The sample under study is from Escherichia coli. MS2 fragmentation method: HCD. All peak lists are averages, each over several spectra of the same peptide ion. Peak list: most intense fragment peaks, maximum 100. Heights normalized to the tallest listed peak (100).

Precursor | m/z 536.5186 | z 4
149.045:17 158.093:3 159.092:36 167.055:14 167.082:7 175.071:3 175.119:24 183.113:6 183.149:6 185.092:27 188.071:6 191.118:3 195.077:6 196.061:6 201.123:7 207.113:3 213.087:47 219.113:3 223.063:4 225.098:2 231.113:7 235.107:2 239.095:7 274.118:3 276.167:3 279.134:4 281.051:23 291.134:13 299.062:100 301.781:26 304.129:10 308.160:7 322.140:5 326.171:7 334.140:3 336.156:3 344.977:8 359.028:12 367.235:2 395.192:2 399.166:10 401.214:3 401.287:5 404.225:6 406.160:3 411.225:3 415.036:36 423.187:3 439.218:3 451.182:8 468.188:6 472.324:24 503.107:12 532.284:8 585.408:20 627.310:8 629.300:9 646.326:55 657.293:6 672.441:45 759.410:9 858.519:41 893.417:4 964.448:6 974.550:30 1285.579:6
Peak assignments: 175.12 -> y1; 276.17 -> y2; 404.23 -> y3; 532.28 -> y4; 646.33 -> y5; 759.41 -> y6; 175.07 -> b2; 322.14 -> b3; 1285.58 -> b12; 158.09 -> y1-NH3; 629.30 -> y5-NH3; 304.13 -> b3-H2O
Shortlist:
* SSFADILNHADNVINQQTR (99%)
PTMs: none; Theoretical neutral mass: 2142.0454 Da; Intensity explained: 17%; Protein match: Soluble pyridine nucleotide transhydrogenase (sthA, P27306); Position in protein: 81-99; Organism: Escherichia coli